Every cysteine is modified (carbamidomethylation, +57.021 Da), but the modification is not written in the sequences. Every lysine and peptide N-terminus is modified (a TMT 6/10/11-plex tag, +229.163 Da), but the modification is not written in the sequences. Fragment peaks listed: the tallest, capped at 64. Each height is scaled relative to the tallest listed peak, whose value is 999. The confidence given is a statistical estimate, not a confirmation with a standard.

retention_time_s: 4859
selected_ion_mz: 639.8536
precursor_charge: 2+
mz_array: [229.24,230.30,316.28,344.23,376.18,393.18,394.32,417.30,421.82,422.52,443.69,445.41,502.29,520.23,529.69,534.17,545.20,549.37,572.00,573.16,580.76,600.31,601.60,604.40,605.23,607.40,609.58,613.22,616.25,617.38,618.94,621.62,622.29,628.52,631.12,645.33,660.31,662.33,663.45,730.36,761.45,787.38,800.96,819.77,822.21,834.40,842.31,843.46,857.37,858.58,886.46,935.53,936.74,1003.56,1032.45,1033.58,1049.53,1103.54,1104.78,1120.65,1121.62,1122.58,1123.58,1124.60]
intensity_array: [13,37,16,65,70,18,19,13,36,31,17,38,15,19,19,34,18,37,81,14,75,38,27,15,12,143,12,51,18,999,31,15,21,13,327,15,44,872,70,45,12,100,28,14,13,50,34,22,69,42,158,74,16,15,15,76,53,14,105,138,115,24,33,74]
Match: NTGDIGVFAR - near certain, 99%
PTMs: only the fixed ones
Monoisotopic mass: 1277.6931 Da
Cleavages seen: 8 of 9
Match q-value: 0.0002
Precursor neutral mass: 1277.693 Da
Stretches of unproven order: G3-D4
Peak labels: 344.23: b1 | 376.18: y3-NH3 | 445.41: b2 | 549.37: y5 | 600.31: b4-NH3 | 617.38: b4 | 631.12: prec-H2O^2+ | 662.33: y6 | 663.45: y6 iso1 | 730.36: b5 | 787.38: b6 | 834.40: y8 | 886.46: b7 | 935.53: y9 | 1033.58: b8 | 1104.78: b9

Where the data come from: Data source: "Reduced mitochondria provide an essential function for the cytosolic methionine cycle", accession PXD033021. The sample comes from Paratrimastix pyriformis. Sample details: material: cells; tmt channels: differential centrifugation subcellular fractions (LOPIT). Protein cleavage by trypsin. The fragmentation method was CID, and the measurements were made on Orbitrap Fusion. MS2 resolution: low (0.5 m/z tolerance).